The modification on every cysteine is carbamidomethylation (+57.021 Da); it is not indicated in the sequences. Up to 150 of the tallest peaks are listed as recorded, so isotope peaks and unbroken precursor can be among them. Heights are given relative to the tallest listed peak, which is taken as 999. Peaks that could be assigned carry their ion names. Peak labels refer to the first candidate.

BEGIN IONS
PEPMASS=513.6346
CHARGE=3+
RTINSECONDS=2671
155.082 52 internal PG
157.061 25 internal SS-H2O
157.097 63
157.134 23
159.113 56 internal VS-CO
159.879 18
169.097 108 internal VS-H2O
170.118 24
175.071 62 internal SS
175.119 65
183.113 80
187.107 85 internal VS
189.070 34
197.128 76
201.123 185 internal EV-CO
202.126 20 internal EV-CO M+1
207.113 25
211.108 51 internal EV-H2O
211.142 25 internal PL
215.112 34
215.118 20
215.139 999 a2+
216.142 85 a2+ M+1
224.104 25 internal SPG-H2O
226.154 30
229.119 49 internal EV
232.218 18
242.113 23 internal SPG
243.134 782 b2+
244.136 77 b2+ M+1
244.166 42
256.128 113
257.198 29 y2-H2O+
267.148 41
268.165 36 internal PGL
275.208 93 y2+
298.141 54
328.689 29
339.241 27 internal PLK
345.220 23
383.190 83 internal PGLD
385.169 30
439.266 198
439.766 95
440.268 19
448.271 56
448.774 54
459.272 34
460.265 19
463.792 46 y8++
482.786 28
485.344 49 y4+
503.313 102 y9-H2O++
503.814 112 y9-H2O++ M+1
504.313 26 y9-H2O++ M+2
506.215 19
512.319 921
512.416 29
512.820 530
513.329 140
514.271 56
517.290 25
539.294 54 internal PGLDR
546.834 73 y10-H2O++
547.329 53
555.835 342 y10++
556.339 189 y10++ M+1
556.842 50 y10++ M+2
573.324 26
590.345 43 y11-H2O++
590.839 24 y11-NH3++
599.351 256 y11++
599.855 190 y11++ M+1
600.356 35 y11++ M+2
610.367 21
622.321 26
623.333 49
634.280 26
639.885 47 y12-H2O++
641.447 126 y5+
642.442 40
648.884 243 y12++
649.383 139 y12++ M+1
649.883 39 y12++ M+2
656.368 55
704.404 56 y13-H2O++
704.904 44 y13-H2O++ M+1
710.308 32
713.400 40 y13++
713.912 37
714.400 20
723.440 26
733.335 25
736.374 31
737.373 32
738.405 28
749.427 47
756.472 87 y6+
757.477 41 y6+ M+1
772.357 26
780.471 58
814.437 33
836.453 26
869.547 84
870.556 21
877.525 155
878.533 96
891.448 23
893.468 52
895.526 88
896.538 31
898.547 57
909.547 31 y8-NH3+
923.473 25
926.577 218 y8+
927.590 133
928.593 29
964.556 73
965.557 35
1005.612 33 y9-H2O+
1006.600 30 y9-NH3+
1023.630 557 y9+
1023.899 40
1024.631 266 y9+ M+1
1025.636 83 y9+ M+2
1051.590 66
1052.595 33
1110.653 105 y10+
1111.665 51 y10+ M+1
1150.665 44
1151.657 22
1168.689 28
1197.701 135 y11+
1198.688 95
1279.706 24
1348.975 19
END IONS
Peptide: LEVSSPGLDRPLKK (99%)
Modified residues: none; Theoretical neutral mass: 1537.8828 Da; Precursor mass error: -0.5 ppm; Matched intensity: 58%; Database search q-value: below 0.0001; Source protein: Ribosome maturation factor RimP (rimP, Q1LLR4); Location: 66-79

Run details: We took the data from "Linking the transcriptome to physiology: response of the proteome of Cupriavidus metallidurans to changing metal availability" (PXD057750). Sample source (organism): Cupriavidus metallidurans CH34. Digestion: trypsin. Acquired on Orbitrap Exploris 480 with HCD.